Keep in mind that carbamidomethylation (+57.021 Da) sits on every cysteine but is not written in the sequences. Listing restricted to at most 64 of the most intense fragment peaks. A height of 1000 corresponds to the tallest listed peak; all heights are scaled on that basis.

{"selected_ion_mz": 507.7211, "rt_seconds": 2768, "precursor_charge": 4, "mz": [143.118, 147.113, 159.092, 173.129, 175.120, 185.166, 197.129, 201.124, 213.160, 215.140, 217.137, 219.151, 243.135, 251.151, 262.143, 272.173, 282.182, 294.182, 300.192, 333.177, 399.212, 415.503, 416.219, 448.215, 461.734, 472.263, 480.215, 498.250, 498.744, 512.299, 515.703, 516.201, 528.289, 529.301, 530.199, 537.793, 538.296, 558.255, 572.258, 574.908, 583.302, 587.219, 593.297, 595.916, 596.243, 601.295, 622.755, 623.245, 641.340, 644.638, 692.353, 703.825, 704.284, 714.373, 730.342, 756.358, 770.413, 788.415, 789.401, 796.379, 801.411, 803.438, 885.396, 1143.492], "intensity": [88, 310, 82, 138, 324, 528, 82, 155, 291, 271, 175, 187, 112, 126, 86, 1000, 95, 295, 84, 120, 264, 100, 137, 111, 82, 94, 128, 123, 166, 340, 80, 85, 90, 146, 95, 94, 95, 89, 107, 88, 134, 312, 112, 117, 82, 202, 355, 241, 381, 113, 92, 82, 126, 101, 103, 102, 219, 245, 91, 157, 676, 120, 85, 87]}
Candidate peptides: none found
Measured neutral mass: 2026.855 Da

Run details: The analysed material came from Homo sapiens. Recorded for this sample: strain: HEK293T; material: cells; genotype: overexpression of Flag-tagged human RIPK1; treatment: anti-Flag pull-down of Flag-RIPK1; extract: anti-Flag immunoprecipitate, in-gel tryptic digest. Protein digestion was performed with trypsin. Acquisition: HCD on Orbitrap Fusion.